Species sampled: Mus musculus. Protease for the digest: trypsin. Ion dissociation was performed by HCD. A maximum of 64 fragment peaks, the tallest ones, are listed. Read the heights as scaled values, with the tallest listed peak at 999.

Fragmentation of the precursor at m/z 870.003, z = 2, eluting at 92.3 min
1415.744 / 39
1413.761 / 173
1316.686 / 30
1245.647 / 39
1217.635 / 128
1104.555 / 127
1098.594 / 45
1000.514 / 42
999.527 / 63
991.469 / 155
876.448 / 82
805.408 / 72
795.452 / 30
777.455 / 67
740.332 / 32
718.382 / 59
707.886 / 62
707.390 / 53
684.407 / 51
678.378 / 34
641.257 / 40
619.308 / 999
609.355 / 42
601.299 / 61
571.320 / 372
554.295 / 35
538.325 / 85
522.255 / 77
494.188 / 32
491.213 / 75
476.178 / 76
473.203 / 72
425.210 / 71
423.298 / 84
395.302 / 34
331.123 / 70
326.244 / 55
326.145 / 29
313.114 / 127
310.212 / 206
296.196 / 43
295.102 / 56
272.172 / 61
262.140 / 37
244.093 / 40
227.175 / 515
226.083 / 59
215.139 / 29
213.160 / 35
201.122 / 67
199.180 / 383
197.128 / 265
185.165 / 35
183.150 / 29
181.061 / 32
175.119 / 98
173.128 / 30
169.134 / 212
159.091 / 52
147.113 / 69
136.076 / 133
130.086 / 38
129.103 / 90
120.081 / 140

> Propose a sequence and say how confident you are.
* LIVPVLLDASVPPYDK (almost certain, 99%)

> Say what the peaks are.
ion	m/z
y1-H2O	129.103
y1-NH3	130.086
imm. Y	136.076
y1	147.113
internal VP-CO	169.134
internal IV-CO	185.165
internal VP	197.128
a2	199.180
internal IV	213.160
b2	227.175
y2	262.140
internal VPV	296.196
internal IVP	310.212
b3	326.244
a4	395.302
b4	423.298
internal PPYD	473.203
y4	522.255
internal PVLLD	538.325
y5-H2O	601.299
y5	619.308
y13++	707.390
y13++ 13C	707.886
y6	718.382
y7	805.408
y8	876.448
y9	991.469
y10	1104.555
y11	1217.635
y13	1413.761

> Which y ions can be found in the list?
y1, y2, y4, y5, y6, y7, y8, y9, y10, y11 and y13.

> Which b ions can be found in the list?
b2, b3 and b4.